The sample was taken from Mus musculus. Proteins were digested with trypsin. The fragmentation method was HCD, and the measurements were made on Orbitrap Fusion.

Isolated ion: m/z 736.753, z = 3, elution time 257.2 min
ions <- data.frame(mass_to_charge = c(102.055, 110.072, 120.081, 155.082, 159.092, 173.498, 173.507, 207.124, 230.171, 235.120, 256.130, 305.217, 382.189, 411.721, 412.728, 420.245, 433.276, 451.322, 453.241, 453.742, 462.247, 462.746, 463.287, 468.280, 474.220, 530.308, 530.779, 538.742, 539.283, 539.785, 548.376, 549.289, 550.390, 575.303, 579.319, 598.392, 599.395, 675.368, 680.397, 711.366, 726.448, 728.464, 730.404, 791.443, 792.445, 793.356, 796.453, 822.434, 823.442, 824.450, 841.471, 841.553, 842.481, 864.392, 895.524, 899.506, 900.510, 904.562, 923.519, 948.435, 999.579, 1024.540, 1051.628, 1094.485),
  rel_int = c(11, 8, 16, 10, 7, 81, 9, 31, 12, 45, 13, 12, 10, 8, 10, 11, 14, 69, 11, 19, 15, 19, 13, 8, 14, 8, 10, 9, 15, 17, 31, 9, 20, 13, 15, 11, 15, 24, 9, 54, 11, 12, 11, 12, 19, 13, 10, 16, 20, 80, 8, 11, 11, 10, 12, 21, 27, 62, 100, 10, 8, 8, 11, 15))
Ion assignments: 451.32 -> y(1); 550.39 -> y(2); 904.56 -> y(5); 1051.63 -> y(6); 842.48 -> y(12)^2+; 468.28 -> b(1); 711.37 -> b(4); 824.45 -> b(5); 923.52 -> b(6); 579.32 -> b(8)^2+; 796.45 -> a(5); 895.52 -> a(6); 382.19 -> internal PHF; 102.06 -> E immonium; 110.07 -> H immonium; 120.08 -> F immonium; 159.09 -> W immonium; 305.22 -> tag ion
Plausible peptides:
* [+304.2071]-YGGELVPHFPAWVK[+304.2071] 0.99
Mods: a TMTpro tag on the N-terminus and a TMTpro tag on K14 | Chemical formula: C95[13C]14H160N20[15N]4O24 | Calculated monoisotopic mass: 2207.2388 Da | Intensity explained: 41% | Bonds covered: 9 of 13 | Residues whose order the peaks leave open: G3-E4, P7-H8, P10-W12
Probable second peptide in the scan: [+304.2071]-SAPDFTATAVVDGAFK[+304.2071] [z=3] - 463.29 -> b(2); 598.39 -> y(2); 675.37 -> b(4); 726.45 -> y(4); 822.43 -> b(5); 841.47 -> y(5)